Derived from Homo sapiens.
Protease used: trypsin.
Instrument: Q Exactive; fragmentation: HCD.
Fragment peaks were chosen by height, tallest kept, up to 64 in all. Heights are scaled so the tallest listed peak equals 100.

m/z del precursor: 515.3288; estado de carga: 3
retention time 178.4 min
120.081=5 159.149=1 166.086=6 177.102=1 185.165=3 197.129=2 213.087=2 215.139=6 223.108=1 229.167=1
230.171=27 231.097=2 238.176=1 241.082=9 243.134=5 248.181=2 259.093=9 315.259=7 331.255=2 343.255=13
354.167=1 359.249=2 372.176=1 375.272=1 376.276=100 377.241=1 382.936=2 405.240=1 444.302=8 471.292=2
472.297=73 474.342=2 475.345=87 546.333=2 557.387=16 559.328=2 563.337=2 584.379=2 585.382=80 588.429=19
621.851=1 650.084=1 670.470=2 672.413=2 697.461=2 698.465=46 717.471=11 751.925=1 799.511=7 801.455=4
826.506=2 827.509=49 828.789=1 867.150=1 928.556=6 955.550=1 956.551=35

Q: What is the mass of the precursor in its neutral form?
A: Subtract 1.00728 from the m/z and multiply the result by 3: 1542.965 Da.

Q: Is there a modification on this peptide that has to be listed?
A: Yes. To be listed: a TMT 6/10/11-plex tag on the N-terminus and a TMT 6/10/11-plex tag on K9.

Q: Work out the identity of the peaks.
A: 215.139 is int(EI-CO) | 230.171 is cleaved tag | 231.097 is int(EE-CO) | 238.176 is y(2) 2+ | 241.082 is int(EE-H2O) | 243.134 is int(EI) | 259.093 is int(EE) | 315.259 is a(1) | 343.255 is b(1) | 354.167 is int(LEE-H2O) | 359.249 is y(1)-NH3 | 372.176 is int(LEE) | 376.276 is y(1) | 444.302 is a(2) | 472.297 is b(2) | 475.345 is y(2) | 557.387 is a(3) | 585.382 is b(3) | 588.429 is y(3) | 670.470 is a(4) | 698.465 is b(4) | 717.471 is y(4) | 799.511 is a(5) | 827.509 is b(5) | 928.556 is a(6) | 956.551 is b(6)

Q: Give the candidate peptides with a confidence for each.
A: [TMT6plex]-LEILEELVK[TMT6plex]
P(correct): 0.99